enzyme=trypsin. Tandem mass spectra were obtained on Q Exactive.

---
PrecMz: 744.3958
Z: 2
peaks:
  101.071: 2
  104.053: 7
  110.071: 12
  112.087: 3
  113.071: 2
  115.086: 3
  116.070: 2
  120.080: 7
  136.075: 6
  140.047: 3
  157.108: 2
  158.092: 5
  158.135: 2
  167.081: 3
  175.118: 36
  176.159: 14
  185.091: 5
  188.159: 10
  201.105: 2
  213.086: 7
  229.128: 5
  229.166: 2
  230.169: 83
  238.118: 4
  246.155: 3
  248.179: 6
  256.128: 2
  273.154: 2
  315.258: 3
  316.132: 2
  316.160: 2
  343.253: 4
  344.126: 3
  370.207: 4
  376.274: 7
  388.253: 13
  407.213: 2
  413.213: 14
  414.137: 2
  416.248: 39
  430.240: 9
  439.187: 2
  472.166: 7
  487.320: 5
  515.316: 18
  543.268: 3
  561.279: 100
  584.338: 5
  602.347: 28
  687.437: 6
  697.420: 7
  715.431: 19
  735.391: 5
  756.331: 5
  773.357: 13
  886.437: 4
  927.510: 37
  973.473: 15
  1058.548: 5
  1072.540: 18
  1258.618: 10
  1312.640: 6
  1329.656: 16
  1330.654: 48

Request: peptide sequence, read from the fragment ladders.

Precursor (2+) at m/z 744.3958: neutral mass 1486.777 Da.

From a start of water plus a proton (19.018), the y ions read from the C-terminal end:
y1 175.118: +156.100 = R
y2 246.155: +71.037 = A
y4 430.240: +184.085 = a gap consistent with P + S
y5 561.279: +131.039 = M
y7 773.357: +212.078 = a gap consistent with D + P
y8 886.437: +113.080 = L/I
y9 973.473: +87.036 = S
y10 1072.540: +99.067 = V
Remaining mass between the last y ion and MH+: 415.24 = W with the terminal +229.16

b series, N-terminal end first, starting from the mass of a proton (1.007):
b1 416.248: +415.241 = W with the terminal +229.16
b2 515.316: +99.068 = V
b3 602.347: +87.031 = S
b4 715.431: +113.084 = L/I
b6 927.510: +212.079 = a gap consistent with D + P
b7 1058.548: +131.038 = M

Putting the steps together: (tmt)-WVSL(212.079 Da)M(184.085 Da)AR. This is not a full sequence. Each L may be isoleucine.

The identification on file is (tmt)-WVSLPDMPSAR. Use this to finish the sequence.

The gap of 212.079 is PD, calculated 212.080.
The gap of 184.085 is PS, calculated 184.085.
Peptide mass: 1486.781 Da (calculated).

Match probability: 99%
What each peak is: 561.279 is y(5) | 230.169 is whole tag | 416.248 is b(1) | 927.510 is b(6) | 175.118 is y(1) | 602.347 is b(3) | 715.431 is b(4) | 1072.540 is y(10) | 515.316 is b(2) | 973.473 is y(9) | 413.213 is y(4)-17 | 388.253 is a(1) | 773.357 is y(7) | 430.240 is y(4) | 104.053 is immonium M | 697.420 is b(4)-18 | 213.086 is internal PD | 687.437 is a(4) | 1058.548 is b(7) | 584.338 is b(3)-18 | 756.331 is y(7)-17 | 158.092 is y(1)-17 | 487.320 is a(2) | 185.091 is internal PS | 735.391 is precursor-18(2+) | 229.128 is y(2)-17 | 238.118 is internal PSA-18 | 886.437 is y(8) | 167.081 is internal PS-18 | 246.155 is y(2) | 543.268 is y(5)-18 | 112.087 is immonium R-17 | 344.126 is internal PDM | 316.160 is y(3)-17 | 256.128 is internal PSA | 316.132 is internal MPS | 157.108 is y(1)-18